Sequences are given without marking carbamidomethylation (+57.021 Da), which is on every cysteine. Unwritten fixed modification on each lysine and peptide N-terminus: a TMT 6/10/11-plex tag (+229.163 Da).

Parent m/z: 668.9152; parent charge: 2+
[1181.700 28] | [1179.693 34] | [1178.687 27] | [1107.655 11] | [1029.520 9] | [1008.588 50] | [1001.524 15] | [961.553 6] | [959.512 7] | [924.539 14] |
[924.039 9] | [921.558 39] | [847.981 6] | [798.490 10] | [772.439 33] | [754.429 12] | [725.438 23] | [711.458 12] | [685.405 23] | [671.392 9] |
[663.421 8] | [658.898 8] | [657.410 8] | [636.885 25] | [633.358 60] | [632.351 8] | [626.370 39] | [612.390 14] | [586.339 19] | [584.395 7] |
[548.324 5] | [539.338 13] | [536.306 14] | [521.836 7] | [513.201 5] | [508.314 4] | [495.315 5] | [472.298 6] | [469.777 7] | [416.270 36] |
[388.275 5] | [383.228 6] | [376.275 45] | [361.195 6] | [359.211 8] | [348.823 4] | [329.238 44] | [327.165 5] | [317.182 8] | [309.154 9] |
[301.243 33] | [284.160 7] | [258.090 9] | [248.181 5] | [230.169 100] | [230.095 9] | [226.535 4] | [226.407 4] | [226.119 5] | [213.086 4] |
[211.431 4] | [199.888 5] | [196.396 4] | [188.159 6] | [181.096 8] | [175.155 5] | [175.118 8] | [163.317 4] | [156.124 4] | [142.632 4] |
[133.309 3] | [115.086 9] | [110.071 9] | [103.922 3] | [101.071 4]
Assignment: VSPVVSYK [0.99]
Mods: only the fixed ones | Protein's organism: Felis catus | Order not fixed by the main ion series: P3-V4
Peak labels: {"230.169": "whole tag", "284.160": "SPV internal", "301.243": "a1", "329.238": "b1", "376.275": "y1", "383.228": "SPVV internal", "388.275": "a2", "416.270": "b2", "495.315": "b3-H2O", "539.338": "y2", "584.395": "a4", "612.390": "b4", "626.370": "y3", "711.458": "b5", "725.438": "y4", "798.490": "b6", "921.558": "y6", "961.553": "b7", "1008.588": "y7"}

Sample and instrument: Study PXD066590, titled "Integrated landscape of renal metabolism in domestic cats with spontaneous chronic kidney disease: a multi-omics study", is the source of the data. Sample source (organism): Felis catus. Sample conditions: material: kidney cortex. Digestion protease: trypsin. Spectra from Orbitrap Fusion Lumos.